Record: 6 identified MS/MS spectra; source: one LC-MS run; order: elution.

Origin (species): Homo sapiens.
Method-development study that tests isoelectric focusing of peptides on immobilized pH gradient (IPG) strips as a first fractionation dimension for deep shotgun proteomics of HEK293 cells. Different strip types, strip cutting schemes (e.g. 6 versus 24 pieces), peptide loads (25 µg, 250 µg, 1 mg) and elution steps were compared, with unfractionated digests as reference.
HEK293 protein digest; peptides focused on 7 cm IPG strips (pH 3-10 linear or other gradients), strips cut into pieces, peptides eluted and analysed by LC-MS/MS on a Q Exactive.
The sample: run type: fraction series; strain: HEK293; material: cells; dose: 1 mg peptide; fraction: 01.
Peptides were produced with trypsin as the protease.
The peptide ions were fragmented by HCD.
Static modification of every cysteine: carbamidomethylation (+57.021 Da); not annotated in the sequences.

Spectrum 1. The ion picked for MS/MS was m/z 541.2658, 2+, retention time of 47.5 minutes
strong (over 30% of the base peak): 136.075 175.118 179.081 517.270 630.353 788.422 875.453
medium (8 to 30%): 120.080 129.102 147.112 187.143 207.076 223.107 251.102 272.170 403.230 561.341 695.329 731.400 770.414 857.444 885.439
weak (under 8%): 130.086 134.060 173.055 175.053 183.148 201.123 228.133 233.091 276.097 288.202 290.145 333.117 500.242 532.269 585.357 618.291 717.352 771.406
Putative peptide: (carb)-YSGTLNLDR, firm, 99%
Matched peaks: 136.075 [immonium Y]; 175.118 [y1+]; 179.081 [a1+]; 207.076 [b1+]; 228.133 [internal LN]; 276.097 [b2-H2O+]; 290.145 [y2+]; 333.117 [b3-H2O+]; 403.230 [y3+]; 500.242 [y4-NH3+]; 517.270 [y4+]; 630.353 [y5+]; 731.400 [y6+]; 770.414 [y7-H2O+]; 788.422 [y7+]; 857.444 [y8-H2O+]; 875.453 [y8+]

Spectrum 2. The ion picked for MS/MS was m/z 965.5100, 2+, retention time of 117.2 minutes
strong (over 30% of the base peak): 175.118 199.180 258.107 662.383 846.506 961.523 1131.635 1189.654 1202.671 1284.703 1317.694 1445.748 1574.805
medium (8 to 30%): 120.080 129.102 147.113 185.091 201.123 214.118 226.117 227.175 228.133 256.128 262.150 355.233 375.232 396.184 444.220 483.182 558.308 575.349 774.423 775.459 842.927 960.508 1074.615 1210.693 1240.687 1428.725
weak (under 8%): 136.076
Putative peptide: IIQEQDAGLDALSSIISR selected as M+1, good, 90%
Matched peaks: 175.118 [y1+]; 199.180 [a2+]; 201.123 [internal LS]; 227.175 [b2+]; 258.107 [internal QE]; 262.150 [y2+]; 355.233 [b3+]; 375.232 [y3+]; 575.349 [y5+]; 662.383 [y6+]; 775.459 [y7+]; 842.927 [y16-H2O++]; 846.506 [y8+]; 961.523 [y9+]; 1074.615 [y10+]; 1131.635 [y11+]; 1202.671 [y12+]; 1317.694 [y13+]; 1428.725 [y14-NH3+]; 1445.748 [y14+]; 1574.805 [y15+]

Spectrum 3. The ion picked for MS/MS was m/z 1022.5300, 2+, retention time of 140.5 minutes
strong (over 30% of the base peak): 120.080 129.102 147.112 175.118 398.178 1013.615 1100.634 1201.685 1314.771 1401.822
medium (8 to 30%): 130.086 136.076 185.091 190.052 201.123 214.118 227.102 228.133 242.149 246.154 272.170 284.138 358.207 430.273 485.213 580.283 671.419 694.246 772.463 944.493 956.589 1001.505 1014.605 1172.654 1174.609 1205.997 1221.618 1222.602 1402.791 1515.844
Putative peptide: EDPWNSITSGALTGAILAAR selected as M+1, good, 90%
Matched peaks: 175.118 [y1+]; 201.123 [internal SI]; 242.149 [internal GAL]; 246.154 [y2+]; 284.138 [internal PW]; 398.178 [internal PWN]; 430.273 [y4+]; 485.213 [internal PWNS]; 671.419 [y7+]; 772.463 [y8+]; 956.589 [y10+]; 1013.615 [y11+]; 1100.634 [y12+]; 1201.685 [y13+]; 1314.771 [y14+]; 1401.822 [y15+]; 1515.844 [y16+]

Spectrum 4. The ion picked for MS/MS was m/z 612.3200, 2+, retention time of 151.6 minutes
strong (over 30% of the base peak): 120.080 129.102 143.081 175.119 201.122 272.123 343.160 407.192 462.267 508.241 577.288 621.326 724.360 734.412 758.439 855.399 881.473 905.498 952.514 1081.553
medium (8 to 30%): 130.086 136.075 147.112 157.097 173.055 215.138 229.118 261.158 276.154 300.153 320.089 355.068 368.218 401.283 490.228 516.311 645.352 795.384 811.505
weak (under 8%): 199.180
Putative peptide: (carb)-VEAFLITMEK, firm, 99%
Matched peaks: 120.080 [immonium F]; 129.102 [y1-H2O+]; 130.086 [y1-NH3+]; 143.081 [b1+]; 147.112 [y1+]; 215.138 [internal IT]; 261.158 [internal FL]; 272.123 [b2+]; 276.154 [y2+]; 343.160 [b3+]; 407.192 [y3+]; 490.228 [b4+]; 508.241 [y4+]; 621.326 [y5+]; 734.412 [y6+]; 881.473 [y7+]; 952.514 [y8+]; 1081.553 [y9+]

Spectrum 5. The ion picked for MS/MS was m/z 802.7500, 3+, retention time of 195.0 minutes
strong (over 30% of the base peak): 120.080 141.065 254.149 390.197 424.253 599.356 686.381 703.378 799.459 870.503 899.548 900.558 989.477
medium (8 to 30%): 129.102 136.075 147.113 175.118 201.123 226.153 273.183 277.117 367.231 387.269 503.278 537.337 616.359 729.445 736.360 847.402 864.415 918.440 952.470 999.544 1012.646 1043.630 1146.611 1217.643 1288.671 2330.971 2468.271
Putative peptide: SAIPAMVGDYIAAFEAISPDVLR, good, 90%
Matched peaks: 120.080 [immonium F]; 136.075 [immonium Y]; 141.065 [b2-H2O+]; 175.118 [y1+]; 201.123 [internal IS]; 254.149 [b3-H2O+]; 277.117 [internal FE]; 387.269 [y3+]; 599.356 [y5+]; 686.381 [y6+]; 799.459 [y7+]; 870.503 [y8+]; 999.544 [y9+]; 1146.611 [y10+]; 1217.643 [y11+]; 1288.671 [y12+]

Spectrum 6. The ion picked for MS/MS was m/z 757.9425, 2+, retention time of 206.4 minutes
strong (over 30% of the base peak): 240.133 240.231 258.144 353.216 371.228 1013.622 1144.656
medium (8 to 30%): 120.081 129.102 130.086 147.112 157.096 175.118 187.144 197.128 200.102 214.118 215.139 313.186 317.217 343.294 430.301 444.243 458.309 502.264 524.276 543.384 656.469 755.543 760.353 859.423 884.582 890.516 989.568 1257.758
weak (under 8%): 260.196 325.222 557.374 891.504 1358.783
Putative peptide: (carb)-LTLMEEVLLLGLK, firm, 99%
Matched peaks: 129.102 [a1+]; 130.086 [y1-NH3+]; 147.112 [y1+]; 157.096 [b1+]; 187.144 [internal TL-CO]; 197.128 [internal TL-H2O]; 215.139 [internal TL]; 240.133 [b2-H2O+]; 258.144 [b2+]; 260.196 [y2+]; 317.217 [y3+]; 353.216 [b3-H2O+]; 371.228 [b3+]; 430.301 [y4+]; 502.264 [b4+]; 543.384 [y5+]; 656.469 [y6+]; 755.543 [y7+]; 760.353 [b6+]; 859.423 [b7+]; 884.582 [y8+]; 1013.622 [y9+]; 1144.656 [y10+]; 1358.783 [y12+]